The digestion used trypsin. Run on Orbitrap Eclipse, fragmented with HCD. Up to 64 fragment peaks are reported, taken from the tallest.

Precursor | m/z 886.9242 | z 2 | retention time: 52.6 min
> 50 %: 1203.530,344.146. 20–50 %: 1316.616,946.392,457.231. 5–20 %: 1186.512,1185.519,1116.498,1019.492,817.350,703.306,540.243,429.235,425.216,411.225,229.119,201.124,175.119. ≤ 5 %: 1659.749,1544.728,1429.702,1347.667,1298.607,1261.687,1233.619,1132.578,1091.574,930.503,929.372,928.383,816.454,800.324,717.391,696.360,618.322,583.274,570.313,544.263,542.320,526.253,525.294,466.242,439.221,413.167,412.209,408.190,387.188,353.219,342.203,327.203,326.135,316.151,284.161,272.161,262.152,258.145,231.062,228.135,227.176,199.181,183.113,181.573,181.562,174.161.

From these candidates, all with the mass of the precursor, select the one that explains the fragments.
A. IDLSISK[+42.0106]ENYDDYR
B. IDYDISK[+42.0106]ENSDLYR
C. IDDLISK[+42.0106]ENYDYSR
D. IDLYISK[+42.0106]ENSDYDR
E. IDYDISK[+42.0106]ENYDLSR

IDDLISK[+42.0106]ENYDYSR, listed as C. b and y ions that find a matching peak: 7 for A, 5 for B, 17 for C, 5 for D and 6 for E.

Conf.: confident, 99%
Fragment ions: y9+ at 1203.530; b3+ at 344.146; y10+ at 1316.616; y7+ at 946.392; b4+ at 457.231; y8+ at 1116.498; y3+ at 425.216; a4+ at 429.235; y6+ at 817.350; b2+ at 229.119; a2+ at 201.124; y4+ at 540.243; y9-NH3+ at 1186.512; y1+ at 175.119; y5+ at 703.306; y9-H2O+ at 1185.519; y2+ at 262.152; y11+ at 1429.702; internal LI-CO at 199.181; y13+ at 1659.749; internal SK[+42.0106] at 258.145; a5+ at 542.320; internal DLI at 342.203; a3+ at 316.151; y7-H2O+ at 928.383; y12+ at 1544.728; y10-H2O+ at 1298.607; internal SK[+42.0106]E at 387.188; internal LI at 227.176; y6-NH3+ at 800.324; y7-NH3+ at 929.372; b5+ at 570.313; internal DD at 231.062; b4-H2O+ at 439.221; y3-NH3+ at 408.190; b3-H2O+ at 326.135